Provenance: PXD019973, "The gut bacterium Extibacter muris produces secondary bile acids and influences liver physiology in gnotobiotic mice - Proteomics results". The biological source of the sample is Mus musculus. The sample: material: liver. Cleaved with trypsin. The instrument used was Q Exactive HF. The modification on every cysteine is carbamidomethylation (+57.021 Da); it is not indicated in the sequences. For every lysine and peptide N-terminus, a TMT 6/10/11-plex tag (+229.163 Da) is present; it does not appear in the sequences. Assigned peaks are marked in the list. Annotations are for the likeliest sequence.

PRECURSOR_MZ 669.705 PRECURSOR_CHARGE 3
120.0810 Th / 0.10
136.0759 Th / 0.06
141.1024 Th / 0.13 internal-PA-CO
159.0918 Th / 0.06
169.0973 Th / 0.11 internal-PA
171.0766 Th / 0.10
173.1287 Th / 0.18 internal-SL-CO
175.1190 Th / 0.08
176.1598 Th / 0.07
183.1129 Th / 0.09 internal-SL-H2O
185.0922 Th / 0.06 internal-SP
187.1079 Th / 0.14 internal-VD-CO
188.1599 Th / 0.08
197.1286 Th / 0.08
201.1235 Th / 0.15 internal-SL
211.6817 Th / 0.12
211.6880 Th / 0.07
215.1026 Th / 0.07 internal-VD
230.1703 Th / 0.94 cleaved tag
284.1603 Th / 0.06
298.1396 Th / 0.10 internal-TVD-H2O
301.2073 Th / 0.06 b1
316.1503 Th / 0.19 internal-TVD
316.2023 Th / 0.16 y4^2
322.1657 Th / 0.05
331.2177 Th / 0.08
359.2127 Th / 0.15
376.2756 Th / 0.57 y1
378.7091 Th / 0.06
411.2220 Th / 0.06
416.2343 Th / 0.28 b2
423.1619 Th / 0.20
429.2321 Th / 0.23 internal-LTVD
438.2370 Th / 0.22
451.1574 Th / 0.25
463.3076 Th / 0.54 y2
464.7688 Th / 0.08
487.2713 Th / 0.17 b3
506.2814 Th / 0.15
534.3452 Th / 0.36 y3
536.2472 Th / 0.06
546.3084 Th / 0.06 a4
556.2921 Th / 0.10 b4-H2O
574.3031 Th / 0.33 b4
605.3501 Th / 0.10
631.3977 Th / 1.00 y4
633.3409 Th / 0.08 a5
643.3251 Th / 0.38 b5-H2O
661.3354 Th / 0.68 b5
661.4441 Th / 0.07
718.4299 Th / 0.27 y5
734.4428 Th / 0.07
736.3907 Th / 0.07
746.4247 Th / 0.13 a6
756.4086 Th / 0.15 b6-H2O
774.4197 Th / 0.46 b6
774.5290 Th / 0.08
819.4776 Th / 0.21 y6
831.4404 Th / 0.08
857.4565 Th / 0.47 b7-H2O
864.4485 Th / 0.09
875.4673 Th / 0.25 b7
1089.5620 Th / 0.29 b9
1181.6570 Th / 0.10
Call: ADASSLTVDVTSPASK
Assignment confidence: 99%
Modified residues: only the fixed ones
Molecular formula: C80[13C]8H149N19[15N]2O31
Theoretical neutral mass: 2006.0937 Da
Bonds covered: 14 of 15
Source protein: Golgi reassembly-stacking protein 2 (Gorasp2, Q99JX3)